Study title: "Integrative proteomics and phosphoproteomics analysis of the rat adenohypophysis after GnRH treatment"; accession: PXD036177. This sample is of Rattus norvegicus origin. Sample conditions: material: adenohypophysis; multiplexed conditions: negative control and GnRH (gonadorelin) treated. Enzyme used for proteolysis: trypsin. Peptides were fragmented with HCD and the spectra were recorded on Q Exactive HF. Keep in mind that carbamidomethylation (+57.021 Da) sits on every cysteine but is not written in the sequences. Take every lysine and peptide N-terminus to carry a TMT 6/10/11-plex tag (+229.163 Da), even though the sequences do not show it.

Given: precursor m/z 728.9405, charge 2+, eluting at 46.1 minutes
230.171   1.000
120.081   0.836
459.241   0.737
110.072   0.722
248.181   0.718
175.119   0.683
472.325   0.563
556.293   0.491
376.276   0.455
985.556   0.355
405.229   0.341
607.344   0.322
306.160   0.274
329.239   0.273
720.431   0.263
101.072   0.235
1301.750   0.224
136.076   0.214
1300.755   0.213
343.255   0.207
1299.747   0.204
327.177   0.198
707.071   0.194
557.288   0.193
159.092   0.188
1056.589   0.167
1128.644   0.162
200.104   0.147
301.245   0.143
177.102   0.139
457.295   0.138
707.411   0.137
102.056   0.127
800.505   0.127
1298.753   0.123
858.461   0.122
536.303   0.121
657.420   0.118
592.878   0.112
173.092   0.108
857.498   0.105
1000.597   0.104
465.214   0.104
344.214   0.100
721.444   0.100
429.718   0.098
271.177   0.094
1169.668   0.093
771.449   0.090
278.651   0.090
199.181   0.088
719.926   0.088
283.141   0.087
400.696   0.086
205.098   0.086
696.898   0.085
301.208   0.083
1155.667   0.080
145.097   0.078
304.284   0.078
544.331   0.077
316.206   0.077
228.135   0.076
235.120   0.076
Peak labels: 230.171: cleaved tag | 175.119: y_1 | 472.325: y_4 | 985.556: b_7 | 329.239: b_1 | 720.431: precursor-NH3++ | 101.072: Imm-Q | 1056.589: b_8 | 1128.644: y_10 | 301.245: a_1 | 457.295: b_2 | 657.420: b_4 | 1000.597: y_9 | 271.177: y_2-NH3 | 1169.668: b_9 | 771.449: b_5 | 719.926: precursor-H2O++ | 544.331: b_3
Proposed sequence: VQSLNVDAIIR
Reliability: 99%
Calculated mass: 1455.8612 Da; Matched intensity: 33%; Backbone bonds with an ion: 9 of 10; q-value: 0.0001; Precursor neutral mass: 1455.866 Da